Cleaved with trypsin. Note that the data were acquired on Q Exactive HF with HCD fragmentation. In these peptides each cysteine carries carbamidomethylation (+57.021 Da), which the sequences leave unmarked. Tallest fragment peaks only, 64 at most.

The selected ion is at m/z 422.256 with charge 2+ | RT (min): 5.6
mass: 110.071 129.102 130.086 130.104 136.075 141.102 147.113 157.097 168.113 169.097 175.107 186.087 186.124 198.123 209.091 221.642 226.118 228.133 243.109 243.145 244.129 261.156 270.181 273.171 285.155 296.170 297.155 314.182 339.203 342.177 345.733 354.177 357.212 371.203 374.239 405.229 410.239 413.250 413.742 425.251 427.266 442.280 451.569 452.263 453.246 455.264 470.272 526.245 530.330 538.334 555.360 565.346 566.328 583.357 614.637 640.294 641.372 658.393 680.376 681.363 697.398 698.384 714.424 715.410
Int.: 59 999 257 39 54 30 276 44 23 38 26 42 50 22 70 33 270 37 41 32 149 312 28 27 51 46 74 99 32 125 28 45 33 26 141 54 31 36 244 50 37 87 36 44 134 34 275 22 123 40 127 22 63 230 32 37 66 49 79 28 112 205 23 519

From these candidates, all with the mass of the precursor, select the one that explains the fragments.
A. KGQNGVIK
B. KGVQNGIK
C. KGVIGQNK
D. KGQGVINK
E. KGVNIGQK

Choose D, KGQGVINK. For the b and y ions, the match counts are 7 for A, 6 for B, 7 for C, 12 for D and 5 for E.

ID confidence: high
Explained peaks: {"y1": 147.113, "y2": 261.156, "y3": 374.239, "y5": 530.330, "y6": 658.393, "y7": 715.410, "b2": 186.124, "b3": 314.182, "b4": 371.203, "b5": 470.272, "b6": 583.357, "b7": 697.398, "y1-H2O": 129.102, "y1-NH3": 130.086, "y2-H2O": 243.145, "y2-NH3": 244.129, "y3-NH3": 357.212, "y7-NH3": 698.384, "b2-H2O": 168.113, "b2-NH3": 169.097, "b3-H2O": 296.170, "b3-NH3": 297.155, "b4-NH3": 354.177, "b5-H2O": 452.263, "b5-NH3": 453.246, "b6-H2O": 565.346, "b6-NH3": 566.328, "b7-NH3": 680.376, "a5": 442.280, "a6": 555.360, "precursor-H2O^2+": 413.250, "precursor-NH3^2+": 413.742, "GV internal": 157.097, "GQ internal": 186.087, "IN internal": 228.133, "GQG internal": 243.109, "GVI internal": 270.181, "QGV internal": 285.155, "GQGV internal": 342.177, "y1-H2O isotope": 130.104}